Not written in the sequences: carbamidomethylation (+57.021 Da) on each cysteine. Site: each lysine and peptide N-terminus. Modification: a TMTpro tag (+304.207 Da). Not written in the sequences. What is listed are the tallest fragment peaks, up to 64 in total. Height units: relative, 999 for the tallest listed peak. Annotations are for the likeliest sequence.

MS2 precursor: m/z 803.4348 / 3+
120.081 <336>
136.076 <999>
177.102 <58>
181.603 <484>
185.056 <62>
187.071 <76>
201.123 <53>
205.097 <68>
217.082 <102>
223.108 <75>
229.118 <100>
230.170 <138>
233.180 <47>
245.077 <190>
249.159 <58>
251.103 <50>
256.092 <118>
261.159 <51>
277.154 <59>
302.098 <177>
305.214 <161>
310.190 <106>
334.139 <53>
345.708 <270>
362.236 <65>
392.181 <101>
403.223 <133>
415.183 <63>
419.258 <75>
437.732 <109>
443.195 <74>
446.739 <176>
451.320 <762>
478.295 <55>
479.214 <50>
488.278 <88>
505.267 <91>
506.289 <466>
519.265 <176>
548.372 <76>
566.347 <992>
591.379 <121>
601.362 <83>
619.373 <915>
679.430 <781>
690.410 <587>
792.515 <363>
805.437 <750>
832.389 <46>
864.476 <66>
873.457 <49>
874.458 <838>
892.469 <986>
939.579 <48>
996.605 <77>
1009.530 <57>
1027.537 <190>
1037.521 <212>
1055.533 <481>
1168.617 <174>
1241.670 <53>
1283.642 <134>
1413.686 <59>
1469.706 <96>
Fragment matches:
136.076  imm Y
566.347  y2
892.469  b7
619.373  b4
874.458  b7-H2O
679.430  y3
451.320  y1
805.437  b6
690.410  b5
1055.533  b8
506.289  b3
792.515  y4
120.081  imm F
1037.521  b8-H2O
245.077  int(DE)
1027.537  a8
302.098  int(DEG)
1168.617  b9
305.214  whole tag
1283.642  b10
591.379  a4
217.082  int(DE-CO)
392.181  int(YLD)
229.118  int(LD)
1469.706  b12
488.278  b3-H2O
601.362  b4-H2O
996.605  y6
187.071  int(AD)
223.108  int(SY-CO)
419.258  b2
205.097  int(GF)
864.476  a7
362.236  b1
415.183  int(LDEG)
277.154  int(YL)
249.159  int(YL-CO)
177.102  int(GF-CO)
478.295  a3
201.123  int(SL)
334.139  int(EGF)
261.159  int(FL)
251.103  int(SY)
479.214  int(DSYL)
939.579  y5
Call: GGSLADSYLDEGFLLDK (confidence 99%)
Mods: only the fixed ones
Chemical formula: C96[13C]14H172N20[15N]4O35
Precursor error: +2.4 ppm
Matched intensity: 84%
Cleavages seen: 16 of 16
Measured neutral mass: 2407.283 Da
Specificity: one end was not made by the enzyme

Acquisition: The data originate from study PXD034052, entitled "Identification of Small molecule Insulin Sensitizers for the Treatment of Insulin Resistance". Material from Mus musculus was analysed. Reduction, alkylation, SP3 cleanup, trypsin/Lys-C digestion, TMTpro-16plex labelling, pooling, basic pH reverse-phase fractionation (24 fractions, 12 analysed), stage-tip desalting, LC-MS/MS on Orbitrap Eclipse. The sample: multiplex: pooled TMTpro-16plex channels of mixed experimental conditions. Enzyme used for proteolysis: trypsin. Note that the data were acquired on Orbitrap Eclipse with HCD fragmentation.